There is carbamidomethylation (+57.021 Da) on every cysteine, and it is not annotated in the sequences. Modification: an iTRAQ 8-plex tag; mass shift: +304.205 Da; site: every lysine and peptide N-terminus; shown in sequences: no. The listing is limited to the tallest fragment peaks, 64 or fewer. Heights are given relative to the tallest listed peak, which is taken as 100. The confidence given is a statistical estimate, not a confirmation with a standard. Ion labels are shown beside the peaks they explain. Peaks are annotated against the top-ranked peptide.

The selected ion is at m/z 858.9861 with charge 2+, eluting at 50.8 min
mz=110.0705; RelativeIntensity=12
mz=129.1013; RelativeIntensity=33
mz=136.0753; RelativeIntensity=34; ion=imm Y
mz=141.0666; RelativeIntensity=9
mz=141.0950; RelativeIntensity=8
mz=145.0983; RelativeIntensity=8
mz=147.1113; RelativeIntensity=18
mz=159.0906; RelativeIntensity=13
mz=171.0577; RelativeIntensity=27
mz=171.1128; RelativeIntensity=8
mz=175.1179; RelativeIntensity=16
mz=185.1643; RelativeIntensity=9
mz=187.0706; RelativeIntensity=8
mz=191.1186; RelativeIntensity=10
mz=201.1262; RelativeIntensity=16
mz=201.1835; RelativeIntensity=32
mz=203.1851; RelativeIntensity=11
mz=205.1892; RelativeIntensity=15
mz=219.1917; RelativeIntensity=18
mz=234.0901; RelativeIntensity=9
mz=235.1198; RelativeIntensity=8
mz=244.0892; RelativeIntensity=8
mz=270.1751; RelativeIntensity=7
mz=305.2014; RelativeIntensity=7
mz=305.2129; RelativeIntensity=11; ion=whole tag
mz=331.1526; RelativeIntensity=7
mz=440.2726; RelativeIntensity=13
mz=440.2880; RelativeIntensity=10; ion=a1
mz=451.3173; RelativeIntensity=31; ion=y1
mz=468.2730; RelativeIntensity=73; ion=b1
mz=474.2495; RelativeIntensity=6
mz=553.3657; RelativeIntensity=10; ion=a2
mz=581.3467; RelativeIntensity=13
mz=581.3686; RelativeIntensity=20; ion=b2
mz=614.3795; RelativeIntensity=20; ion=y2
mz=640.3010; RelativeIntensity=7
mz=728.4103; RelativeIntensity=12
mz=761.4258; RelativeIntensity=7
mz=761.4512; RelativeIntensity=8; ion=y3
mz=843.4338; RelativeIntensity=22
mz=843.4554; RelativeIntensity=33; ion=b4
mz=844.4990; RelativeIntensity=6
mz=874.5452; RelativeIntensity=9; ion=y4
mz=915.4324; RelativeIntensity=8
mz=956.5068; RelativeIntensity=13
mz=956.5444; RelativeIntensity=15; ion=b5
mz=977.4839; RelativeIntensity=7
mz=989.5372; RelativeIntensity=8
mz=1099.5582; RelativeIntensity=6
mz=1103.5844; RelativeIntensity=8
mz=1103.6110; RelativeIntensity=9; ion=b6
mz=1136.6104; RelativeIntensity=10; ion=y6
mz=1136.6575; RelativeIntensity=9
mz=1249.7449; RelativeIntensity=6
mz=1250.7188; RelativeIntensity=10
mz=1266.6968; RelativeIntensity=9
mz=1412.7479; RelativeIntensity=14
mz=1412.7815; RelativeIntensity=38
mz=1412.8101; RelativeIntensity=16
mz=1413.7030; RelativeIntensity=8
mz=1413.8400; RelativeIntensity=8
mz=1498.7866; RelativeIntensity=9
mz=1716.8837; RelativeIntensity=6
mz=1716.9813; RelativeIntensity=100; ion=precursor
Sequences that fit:
1. YIFDLFYK	90%
Molecular formula: C72[13C]14H125N15[15N]2O19
Theoretical neutral mass: 1715.9748 Da
Share of listed intensity explained: 40%
Backbone bonds with an ion: 6 of 7

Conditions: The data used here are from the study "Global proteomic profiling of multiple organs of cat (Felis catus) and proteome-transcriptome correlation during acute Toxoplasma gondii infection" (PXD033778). organism=Felis catus. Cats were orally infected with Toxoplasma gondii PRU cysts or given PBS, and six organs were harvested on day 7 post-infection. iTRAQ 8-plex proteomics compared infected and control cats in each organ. Experimental condition: time: 7 days post-infection. The protease here was trypsin. MS instrument: TripleTOF 5600.